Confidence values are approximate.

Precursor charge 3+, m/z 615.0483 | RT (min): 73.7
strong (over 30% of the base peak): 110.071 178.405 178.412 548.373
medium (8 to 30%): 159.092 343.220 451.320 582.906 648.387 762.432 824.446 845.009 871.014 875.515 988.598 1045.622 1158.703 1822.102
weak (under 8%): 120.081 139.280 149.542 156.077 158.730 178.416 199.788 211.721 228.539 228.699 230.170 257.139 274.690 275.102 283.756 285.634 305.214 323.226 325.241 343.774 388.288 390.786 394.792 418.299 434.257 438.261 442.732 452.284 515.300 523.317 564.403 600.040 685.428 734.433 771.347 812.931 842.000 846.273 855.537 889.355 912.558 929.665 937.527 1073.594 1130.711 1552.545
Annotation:
451.320: y1 +K(tmtpro)
548.373: y2 +P
274.690: y2++
685.428: y3 +H
343.220: y3++
855.537: y5 +GL
434.257: b1 +(tmtpro)-E
648.387: b3 +LT
762.432: b4 +N
875.515: b5 +L
988.598: b6 +L
1045.622: b7 +G
1158.703: b8 +L
734.433: a4
1130.711: a8
110.071: imm(H)
305.214: whole tag
Matches:
1. (tmtpro)-ELTNLLGLHPK(tmtpro) (confident, 99%)
Modifications: a TMTpro tag on the N-terminus and a TMTpro tag on K11; Theoretical neutral mass: 1842.1224 Da; Error: +0.4 ppm; Explained intensity: 42%; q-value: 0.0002; Source protein: Utrophin (UTRN, P46939); Location: 844-854; Observed mass: 1842.123 Da; Stretches of unproven order: L2-T3

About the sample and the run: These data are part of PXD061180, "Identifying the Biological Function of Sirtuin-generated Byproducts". The sample was taken from Homo sapiens. The sample: strain: HCT116; material: cell lysate; extract: soluble fraction after 48-58 °C heat gradient; multiplexed treatments: water control, O-acetyl-ADP-ribose, ADP-ribose, nicotinamide, NAD, AMP (1 mM each). Proteins were digested with trypsin. Fragmentation by HCD; spectra measured on Orbitrap Fusion Lumos.